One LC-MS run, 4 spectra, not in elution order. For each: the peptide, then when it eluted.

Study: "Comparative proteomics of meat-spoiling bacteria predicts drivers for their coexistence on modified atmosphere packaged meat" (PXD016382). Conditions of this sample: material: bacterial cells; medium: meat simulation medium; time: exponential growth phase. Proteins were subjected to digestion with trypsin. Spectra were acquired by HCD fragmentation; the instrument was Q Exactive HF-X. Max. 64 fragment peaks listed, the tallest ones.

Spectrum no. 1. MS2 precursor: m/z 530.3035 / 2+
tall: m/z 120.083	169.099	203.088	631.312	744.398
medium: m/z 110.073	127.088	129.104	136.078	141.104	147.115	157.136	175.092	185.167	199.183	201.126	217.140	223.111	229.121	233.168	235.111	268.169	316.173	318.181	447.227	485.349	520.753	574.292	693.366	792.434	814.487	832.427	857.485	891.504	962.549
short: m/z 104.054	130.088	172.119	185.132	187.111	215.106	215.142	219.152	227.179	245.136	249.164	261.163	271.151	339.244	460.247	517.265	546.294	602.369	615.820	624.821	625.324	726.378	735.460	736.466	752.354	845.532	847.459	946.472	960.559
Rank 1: PAVVFVENGK (confidence 0.99)
Peak assignments:
ion	m/z
y1+	147.12
y3+	318.18
y4+	447.23
y5+	546.29
y6+	693.37
y7+	792.43
y8+	891.50
y9+	962.55
b2+	169.10
b3+	268.17
y1-H2O+	129.10
y1-NH3+	130.09
y2-NH3+	187.11
a2+	141.10
imm F	120.08
Eluted at 40.8 min

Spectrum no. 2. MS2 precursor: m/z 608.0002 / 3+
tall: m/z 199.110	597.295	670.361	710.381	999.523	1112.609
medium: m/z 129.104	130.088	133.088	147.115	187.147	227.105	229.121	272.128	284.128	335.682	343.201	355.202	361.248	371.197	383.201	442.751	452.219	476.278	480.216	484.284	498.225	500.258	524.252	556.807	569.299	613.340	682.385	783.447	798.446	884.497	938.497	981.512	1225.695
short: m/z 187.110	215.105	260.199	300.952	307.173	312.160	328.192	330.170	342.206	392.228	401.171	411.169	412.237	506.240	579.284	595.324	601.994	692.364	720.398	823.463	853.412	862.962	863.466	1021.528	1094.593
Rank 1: PEGVDVILDTIGHDTLK (confidence 0.99)
Peak assignments:
ion	m/z
y1+	147.12
y2+	260.20
y3+	361.25
y4+	476.28
y5+	613.34
y5++	307.17
y6+	670.36
y6++	335.68
y7+	783.45
y7++	392.23
y8+	884.50
y8++	442.75
y9+	999.52
y10+	1112.61
y10++	556.81
y11+	1225.70
y13++	720.40
y15++	798.45
y16++	862.96
b2+	227.11
b3+	284.13
b4+	383.20
b5+	498.23
b6+	597.30
b7+	710.38
b8+	823.46
b9+	938.50
y1-H2O+	129.10
y1-NH3+	130.09
y5-H2O+	595.32
y9-H2O+	981.51
y10-H2O+	1094.59
b5-H2O+	480.22
b6-H2O+	579.28
b7-H2O+	692.36
b10-H2O+	1021.53
a2+	199.11
a4+	355.20
a6+	569.30
a7+	682.39
prec-H2O+++	601.99
VD-CO internal	187.11
VD internal	215.11
LD internal	229.12
GVD internal	272.13
LDT-H2O internal	312.16
DVI internal	328.19
LDT internal	330.17
ILD internal	342.21
GVDV internal	371.20
EGVD internal	401.17
GHDT internal	411.17
y16++ isotope	863.47
Eluted at 65.5 min

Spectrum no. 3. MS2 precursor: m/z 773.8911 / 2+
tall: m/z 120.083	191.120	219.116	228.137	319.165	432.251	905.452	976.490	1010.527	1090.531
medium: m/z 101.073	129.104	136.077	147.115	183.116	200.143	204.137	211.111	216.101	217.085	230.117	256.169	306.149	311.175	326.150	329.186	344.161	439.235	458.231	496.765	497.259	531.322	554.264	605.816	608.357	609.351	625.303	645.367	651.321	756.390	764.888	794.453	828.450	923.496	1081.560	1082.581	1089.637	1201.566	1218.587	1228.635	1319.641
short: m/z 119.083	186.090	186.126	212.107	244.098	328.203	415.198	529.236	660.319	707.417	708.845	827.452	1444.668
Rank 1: INTQNAMENVIN(deam)GK (confidence 0.99)
Peak assignments:
ion	m/z
y1+	147.12
y2+	204.14
y3+	319.17
y4+	432.25
y5+	531.32
y6+	645.37
y8+	905.45
y9+	976.49
y10+	1090.53
y11+	1218.59
y12+	1319.64
y12++	660.32
b2+	228.14
b3+	329.19
y1-H2O+	129.10
y2-H2O+	186.13
y11-NH3+	1201.57
y12-H2O++	651.32
b2-NH3+	211.11
b3-H2O+	311.18
b4-H2O+	439.24
b5-NH3+	554.26
b6-NH3+	625.30
a2+	200.14
prec-H2O++	764.89
NA internal	186.09
TQ-H2O internal	212.11
NT internal	216.10
TQ internal	230.12
EN internal	244.10
NTQ-H2O internal	326.15
NTQ internal	344.16
TQNA internal	415.20
imm Q	101.07
Eluted at 43.9 min

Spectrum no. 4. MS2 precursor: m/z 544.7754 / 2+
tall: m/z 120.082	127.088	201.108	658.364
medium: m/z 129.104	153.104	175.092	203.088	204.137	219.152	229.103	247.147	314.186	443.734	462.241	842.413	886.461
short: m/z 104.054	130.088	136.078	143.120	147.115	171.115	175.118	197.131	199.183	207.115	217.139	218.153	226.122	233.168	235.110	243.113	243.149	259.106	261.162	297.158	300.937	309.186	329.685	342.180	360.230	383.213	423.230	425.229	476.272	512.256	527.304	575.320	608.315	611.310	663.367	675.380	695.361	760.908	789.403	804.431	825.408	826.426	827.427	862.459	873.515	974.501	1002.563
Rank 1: AMPMPVWEK (confidence 0.99)
Peak assignments:
ion	m/z
y1+	147.12
y3+	462.24
y5+	658.36
y5++	329.69
y6+	789.40
y7+	886.46
y7++	443.73
b2+	203.09
y1-H2O+	129.10
y1-NH3+	130.09
a2+	175.09
PVW internal	383.21
PMPV internal	425.23
PVWE internal	512.26
PMPVW internal	611.31
imm M	104.05
Eluted at 48.9 min